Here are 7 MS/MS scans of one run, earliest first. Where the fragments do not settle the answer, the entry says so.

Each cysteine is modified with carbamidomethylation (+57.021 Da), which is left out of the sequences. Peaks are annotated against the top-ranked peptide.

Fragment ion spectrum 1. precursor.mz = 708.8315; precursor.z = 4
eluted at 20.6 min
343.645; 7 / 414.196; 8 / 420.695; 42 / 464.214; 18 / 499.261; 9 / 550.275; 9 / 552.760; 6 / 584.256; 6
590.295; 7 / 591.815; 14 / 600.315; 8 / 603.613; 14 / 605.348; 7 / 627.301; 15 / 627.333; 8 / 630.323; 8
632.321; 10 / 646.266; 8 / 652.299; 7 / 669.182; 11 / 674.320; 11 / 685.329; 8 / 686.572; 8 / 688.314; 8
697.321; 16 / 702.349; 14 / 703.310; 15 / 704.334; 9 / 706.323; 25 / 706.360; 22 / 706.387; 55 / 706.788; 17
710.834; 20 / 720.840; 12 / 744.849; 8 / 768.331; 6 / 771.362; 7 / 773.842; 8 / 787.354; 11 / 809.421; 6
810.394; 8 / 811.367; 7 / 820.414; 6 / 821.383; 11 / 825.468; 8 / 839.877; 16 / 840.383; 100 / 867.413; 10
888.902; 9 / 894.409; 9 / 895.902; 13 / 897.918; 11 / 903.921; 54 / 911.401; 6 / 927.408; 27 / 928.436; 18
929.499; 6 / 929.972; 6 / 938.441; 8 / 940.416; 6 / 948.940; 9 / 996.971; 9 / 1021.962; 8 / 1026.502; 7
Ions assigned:
499.261  y5
840.383  y8 +PDE
420.695  y8(2+)
927.408  y9 +S
464.214  y9(2+)
1026.502  y10 +V
897.918  y17(2+)
697.321  b12(2+)
811.367  b14(2+) +LN(+0.98)
839.877  b15(2+) +G
903.921  b16(2+) +Q
996.971  b18(2+) +VS
888.902  y17-18(2+)
688.314  b12-18(2+)
744.849  b13-18(2+)
704.334  parent-18(4+)
414.196  internal LN(+0.98)GQ
584.256  internal PEELN(+0.98)
Peptide: LDSHSQNQKPEELN(+0.98)GQVSPDEHSGAK
Probability: 80%

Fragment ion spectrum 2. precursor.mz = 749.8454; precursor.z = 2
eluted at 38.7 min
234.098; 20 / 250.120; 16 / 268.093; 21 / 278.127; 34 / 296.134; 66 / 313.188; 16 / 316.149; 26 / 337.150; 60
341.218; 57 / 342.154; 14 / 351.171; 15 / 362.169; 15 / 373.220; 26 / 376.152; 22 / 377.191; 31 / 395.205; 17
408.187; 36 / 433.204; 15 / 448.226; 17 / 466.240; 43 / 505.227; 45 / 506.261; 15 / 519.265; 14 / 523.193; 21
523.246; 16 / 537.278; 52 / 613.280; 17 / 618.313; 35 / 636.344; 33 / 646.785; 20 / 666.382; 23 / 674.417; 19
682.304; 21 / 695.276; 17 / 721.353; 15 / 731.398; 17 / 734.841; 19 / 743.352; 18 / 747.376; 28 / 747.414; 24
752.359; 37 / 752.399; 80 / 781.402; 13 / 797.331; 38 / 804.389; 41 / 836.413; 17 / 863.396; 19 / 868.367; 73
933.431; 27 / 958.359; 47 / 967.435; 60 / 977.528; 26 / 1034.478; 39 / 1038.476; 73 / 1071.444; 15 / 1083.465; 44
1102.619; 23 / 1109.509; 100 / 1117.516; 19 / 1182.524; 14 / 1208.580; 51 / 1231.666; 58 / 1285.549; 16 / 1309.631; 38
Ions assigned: none made
Peptide: no reliable match

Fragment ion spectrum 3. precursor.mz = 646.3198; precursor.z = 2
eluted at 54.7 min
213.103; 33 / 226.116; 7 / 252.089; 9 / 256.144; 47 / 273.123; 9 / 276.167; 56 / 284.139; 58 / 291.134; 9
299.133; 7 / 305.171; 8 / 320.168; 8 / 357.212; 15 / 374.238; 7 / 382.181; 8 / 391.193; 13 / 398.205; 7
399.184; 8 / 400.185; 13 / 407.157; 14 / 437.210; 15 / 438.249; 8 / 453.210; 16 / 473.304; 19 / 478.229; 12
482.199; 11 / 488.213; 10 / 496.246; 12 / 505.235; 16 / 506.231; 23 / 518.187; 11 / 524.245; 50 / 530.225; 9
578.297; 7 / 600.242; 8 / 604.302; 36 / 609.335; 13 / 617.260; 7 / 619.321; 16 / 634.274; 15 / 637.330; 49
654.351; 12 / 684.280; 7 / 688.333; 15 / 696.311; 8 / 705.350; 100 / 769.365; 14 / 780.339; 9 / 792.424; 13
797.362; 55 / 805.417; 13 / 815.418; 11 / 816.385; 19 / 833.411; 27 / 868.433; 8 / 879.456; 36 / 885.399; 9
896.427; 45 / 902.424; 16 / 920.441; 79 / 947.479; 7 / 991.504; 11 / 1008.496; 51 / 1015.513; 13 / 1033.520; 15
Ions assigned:
374.238  y3 +QVK
473.304  y4 +V
792.424  y7 +FGD
879.456  y8 +S
1008.496  y9 +E
284.139  b2 +(+26.02)-AW
357.212  y3-17
482.199  b4-18
256.144  a2
407.157  internal SFGD
Peptide: (+26.02)-AWESFGDVQVK
Probability: 80%

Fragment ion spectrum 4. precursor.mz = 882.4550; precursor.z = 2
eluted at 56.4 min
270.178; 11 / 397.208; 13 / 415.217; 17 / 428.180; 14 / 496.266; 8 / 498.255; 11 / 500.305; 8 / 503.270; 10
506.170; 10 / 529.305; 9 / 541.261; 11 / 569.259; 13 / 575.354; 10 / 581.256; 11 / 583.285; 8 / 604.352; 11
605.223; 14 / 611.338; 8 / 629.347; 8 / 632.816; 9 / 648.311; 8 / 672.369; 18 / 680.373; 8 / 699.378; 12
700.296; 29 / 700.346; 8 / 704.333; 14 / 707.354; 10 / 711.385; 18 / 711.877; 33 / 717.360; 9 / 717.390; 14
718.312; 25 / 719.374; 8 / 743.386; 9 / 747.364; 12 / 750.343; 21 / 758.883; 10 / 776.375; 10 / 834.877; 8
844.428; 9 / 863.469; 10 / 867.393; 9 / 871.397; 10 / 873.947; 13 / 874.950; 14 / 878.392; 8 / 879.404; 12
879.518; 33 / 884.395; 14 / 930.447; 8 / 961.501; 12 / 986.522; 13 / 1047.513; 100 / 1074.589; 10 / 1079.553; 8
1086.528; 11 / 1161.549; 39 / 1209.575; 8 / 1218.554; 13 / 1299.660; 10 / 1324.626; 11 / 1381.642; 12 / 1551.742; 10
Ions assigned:
750.343  y6
1047.513  y9 +PSI
1161.549  y10 +N
1324.626  y11 +Y
1381.642  y12 +G
1551.742  y14 +GL
776.375  y14(2+)
270.178  b3 +VLG
717.390  b7
699.378  b7-18
873.947  parent-17(2+)
Peptide: VLGLGYNPSISMDEIR
Probability: 90%
Cleavages seen: 7 of 15

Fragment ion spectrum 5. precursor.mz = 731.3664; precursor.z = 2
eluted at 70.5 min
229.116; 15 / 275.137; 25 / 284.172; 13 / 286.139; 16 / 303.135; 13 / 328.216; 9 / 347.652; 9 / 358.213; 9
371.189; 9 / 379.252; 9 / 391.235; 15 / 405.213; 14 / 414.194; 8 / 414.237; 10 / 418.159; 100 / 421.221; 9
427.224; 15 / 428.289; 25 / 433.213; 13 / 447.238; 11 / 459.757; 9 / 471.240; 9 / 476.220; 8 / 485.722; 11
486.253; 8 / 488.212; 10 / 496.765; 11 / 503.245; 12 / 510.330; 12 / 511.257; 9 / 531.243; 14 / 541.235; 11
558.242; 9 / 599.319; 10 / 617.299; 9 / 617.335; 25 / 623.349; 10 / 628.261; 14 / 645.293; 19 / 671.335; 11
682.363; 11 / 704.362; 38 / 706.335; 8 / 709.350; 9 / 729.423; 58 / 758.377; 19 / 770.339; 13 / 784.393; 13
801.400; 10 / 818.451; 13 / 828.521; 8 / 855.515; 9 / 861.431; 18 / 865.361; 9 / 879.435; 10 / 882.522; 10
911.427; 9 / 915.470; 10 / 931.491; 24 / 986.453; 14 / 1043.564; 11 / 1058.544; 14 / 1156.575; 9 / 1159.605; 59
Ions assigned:
391.235  y3 +LMK
617.335  y5 +PE
704.362  y6 +S
931.491  y8 +NL
1159.605  y10 +DL
303.135  b2 +(+26.02)-FE
418.159  b3 +D
531.243  b4 +L
645.293  b5 +N
758.377  b6 +L
503.245  y4-17
599.319  y5-18
628.261  b5-17
275.137  a2
Peptide: (+26.02)-FEDLNLSPELMK
Probability: 85%
Cleavages seen: 7 of 11

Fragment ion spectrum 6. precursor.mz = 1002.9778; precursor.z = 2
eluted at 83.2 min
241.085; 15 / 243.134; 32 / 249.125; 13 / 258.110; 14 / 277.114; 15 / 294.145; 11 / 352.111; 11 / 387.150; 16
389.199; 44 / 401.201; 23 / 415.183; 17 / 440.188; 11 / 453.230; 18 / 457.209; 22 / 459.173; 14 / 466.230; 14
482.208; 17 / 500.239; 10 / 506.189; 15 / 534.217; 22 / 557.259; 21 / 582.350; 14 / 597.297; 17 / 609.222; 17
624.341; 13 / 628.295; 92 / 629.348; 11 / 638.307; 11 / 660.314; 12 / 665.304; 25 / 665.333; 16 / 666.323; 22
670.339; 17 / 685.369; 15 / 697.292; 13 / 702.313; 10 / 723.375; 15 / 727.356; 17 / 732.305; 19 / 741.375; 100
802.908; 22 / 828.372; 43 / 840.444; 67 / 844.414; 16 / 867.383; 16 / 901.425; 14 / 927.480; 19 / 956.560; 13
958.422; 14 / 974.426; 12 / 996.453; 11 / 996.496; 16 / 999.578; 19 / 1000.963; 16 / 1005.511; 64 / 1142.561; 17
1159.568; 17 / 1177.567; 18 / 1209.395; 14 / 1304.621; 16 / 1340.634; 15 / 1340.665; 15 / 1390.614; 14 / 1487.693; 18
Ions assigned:
389.199  y3 +QEL
665.304  y5 +FE
828.372  y6 +Y
1390.614  y11
243.134  b2 +EL
401.201  b4 +AS
844.414  b8
901.425  b9 +G
1177.567  b11 +LY
1340.634  b12 +Y
1487.693  b13 +F
500.239  y4-18
974.426  y7-17
996.496  b10-18
1159.568  b11-18
387.150  internal EQE
534.217  internal FEQE
Peptide: ELASTINDGLYYFEQEL
Probability: 99%
Cleavages seen: 9 of 16

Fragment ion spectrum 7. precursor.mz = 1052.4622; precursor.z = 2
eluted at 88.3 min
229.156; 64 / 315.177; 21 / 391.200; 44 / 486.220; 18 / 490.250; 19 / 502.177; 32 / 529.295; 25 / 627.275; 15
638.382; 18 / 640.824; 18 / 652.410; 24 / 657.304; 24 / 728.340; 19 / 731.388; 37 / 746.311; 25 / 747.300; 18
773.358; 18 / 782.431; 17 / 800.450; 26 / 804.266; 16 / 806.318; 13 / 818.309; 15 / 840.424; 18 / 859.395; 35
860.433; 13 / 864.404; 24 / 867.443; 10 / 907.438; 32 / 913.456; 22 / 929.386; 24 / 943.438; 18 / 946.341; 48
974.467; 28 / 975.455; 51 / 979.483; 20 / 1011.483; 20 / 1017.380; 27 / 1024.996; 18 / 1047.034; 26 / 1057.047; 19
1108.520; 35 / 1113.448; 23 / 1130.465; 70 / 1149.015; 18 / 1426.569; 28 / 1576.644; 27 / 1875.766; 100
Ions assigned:
229.156  y2 +PL
529.295  y5 +TQA
731.388  y7 +AM
860.433  y8 +E
974.467  y9 +N
502.177  b4
946.341  b7 +WEE
1017.380  b8 +A
1130.465  b9 +I
1875.766  b16
1113.448  b9-17
1426.569  b12-18
Peptide: DQEEWEEAINEAMTQAPL
Probability: 90%
Cleavages seen: 8 of 17

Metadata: Source organism: Arabidopsis thaliana. Sample conditions: extract: IgG bead affinity purification, in-gel tryptic digest. Proteins were subjected to digestion with trypsin. Tandem mass spectra were obtained on maXis.